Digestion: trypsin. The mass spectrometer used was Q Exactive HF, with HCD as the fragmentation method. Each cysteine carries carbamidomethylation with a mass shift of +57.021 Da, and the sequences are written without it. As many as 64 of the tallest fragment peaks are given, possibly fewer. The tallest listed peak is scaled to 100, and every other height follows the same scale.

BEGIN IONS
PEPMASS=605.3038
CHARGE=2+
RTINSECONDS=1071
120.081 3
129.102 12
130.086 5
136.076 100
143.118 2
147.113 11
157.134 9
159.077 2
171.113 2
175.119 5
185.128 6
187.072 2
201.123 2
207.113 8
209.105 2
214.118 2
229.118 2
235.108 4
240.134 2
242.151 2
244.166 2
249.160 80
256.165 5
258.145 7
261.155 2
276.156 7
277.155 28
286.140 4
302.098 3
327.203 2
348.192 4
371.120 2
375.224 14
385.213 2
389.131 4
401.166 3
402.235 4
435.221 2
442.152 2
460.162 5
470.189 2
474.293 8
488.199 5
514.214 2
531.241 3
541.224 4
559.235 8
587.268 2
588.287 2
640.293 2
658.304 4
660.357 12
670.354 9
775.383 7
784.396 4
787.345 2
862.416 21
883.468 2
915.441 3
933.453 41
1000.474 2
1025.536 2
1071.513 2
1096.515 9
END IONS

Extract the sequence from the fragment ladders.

Precursor (2+) at m/z 605.3038: neutral mass 1208.593 Da.

The y series is read from the C-terminus and starts from water plus a proton (19.018):
y1 147.113: +128.095 = K
y2 276.156: +129.043 = E
y3 375.224: +99.068 = V
y4 474.293: +99.069 = V
y? 660.357: +186.064 = maybe W, or A + D, or E + G; order not shown
y? 775.383: +115.026 = D
y? 862.416: +87.033 = S
y? 933.453: +71.037 = A
y? 1096.515: +163.062 = Y
Subtracting the last y ion from MH+: 113.09 = L/I

b series, read from the N-terminus, starting from a proton (1.007):
b2 277.155: +276.148 = maybe L/I + Y; order not shown
b3 348.192: +71.037 = A
b4 435.221: +87.029 = S

Combined: LYASD[186.064 Da]VVEK. These steps give only the mass of each gap. Read L as L or I.

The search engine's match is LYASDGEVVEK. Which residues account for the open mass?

GE accounts for the 186.064 gap (calc. 186.064).
Peptide mass: 1208.592 Da (calculated).

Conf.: secure
Marked peaks: 147.113 (y1), 276.156 (y2), 375.224 (y3), 474.293 (y4), 660.357 (y6), 775.383 (y7), 862.416 (y8), 933.453 (y9), 1096.515 (y10), 277.155 (b2), 348.192 (b3), 435.221 (b4), 129.102 (y1-H2O), 130.086 (y1-NH3), 258.145 (y2-H2O), 915.441 (y9-H2O), 249.160 (a2), 159.077 (internal-AS), 187.072 (internal-GE), 201.123 (internal-EV-CO), 207.113 (internal-YA-CO), 229.118 (internal-EV), 235.108 (internal-YA), 286.140 (internal-GEV), 302.098 (internal-DGE), 389.131 (internal-SDGE), 401.166 (internal-DGEV), 136.076 (imm. Y)